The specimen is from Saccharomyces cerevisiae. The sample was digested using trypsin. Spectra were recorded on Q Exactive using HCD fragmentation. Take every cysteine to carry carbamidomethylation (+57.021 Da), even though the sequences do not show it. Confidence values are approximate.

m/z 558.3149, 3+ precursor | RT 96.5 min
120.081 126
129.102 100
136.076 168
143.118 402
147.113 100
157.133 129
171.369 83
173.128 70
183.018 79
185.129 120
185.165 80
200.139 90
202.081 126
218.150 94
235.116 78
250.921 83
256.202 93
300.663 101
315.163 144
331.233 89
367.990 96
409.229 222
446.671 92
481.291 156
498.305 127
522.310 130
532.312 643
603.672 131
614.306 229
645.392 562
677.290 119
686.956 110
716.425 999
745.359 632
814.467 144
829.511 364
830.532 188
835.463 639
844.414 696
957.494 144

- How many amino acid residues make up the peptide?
  Residues: 15.

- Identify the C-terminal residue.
  That is lysine (K).

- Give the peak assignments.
  147.113 → y1
218.150 → y2
331.233 → y3
532.312 → y5
645.392 → y6
716.425 → y7
829.511 → y8
614.306 → b5
745.359 → b6
844.414 → b7
957.494 → b8
129.102 → y1-H2O
200.139 → y2-H2O
157.133 → int LA-CO
185.129 → int LA
202.081 → int SN

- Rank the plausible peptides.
  KENELMVLALSNLAK
Conf.: 99%

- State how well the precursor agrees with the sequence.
  With a calculated m/z of 558.3149, the error comes to 0.0 ppm.